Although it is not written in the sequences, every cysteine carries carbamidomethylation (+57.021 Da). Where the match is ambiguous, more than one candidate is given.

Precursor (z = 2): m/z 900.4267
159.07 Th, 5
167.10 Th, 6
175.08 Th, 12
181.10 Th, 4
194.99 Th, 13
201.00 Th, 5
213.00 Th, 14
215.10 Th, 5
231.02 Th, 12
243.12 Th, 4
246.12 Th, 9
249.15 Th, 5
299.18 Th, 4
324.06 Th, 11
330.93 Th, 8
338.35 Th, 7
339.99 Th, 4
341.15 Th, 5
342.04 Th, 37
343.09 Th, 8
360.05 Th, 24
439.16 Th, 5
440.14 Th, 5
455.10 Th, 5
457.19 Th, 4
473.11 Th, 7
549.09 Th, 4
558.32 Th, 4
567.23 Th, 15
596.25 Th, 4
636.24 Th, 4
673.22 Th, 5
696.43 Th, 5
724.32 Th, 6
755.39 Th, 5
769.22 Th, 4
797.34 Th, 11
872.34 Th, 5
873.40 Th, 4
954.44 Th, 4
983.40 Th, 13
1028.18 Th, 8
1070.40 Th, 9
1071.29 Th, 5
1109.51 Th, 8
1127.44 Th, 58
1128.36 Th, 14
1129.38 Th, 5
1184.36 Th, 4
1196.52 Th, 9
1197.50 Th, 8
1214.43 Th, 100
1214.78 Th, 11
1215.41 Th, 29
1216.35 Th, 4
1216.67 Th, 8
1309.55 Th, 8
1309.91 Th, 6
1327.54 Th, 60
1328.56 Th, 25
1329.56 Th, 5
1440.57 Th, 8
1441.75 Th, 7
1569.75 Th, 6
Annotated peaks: {"175.08": "y1+", "439.16": "y3+", "567.23": "y4+", "696.43": "y5+", "797.34": "y6+", "983.40": "y7+", "1070.40": "y8+", "1127.44": "y9+", "1214.43": "y10+", "1327.54": "y11+", "1440.57": "y12+", "1569.75": "y13+", "231.02": "b2+", "360.05": "b3+", "473.11": "b4+", "673.22": "b6+", "1109.51": "y9-H2O+", "1196.52": "y10-H2O+", "1309.55": "y11-H2O+", "213.00": "b2-H2O+", "342.04": "b3-H2O+", "455.10": "b4-H2O+", "558.32": "a5+", "159.07": "imm(W)", "1071.29": "y8+ isotope", "1128.36": "y9+ isotope", "1328.56": "y11+ isotope", "1441.75": "y12+ isotope"}
Proposed peptide: ETEILSGSWTEQTYR
Conf.: confident
Modified residues: none
Calculated mass: 1798.8374 Da
Matched intensity: 68%
Cleavages seen: 12 of 14
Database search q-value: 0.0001
Precursor neutral mass: 1798.839 Da
Residues the ladder does not order: E1-T2, T13-Y14

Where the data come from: Protease: trypsin. Precursors were fragmented using HCD. Expect fragment mass errors of up to 0.5 m/z.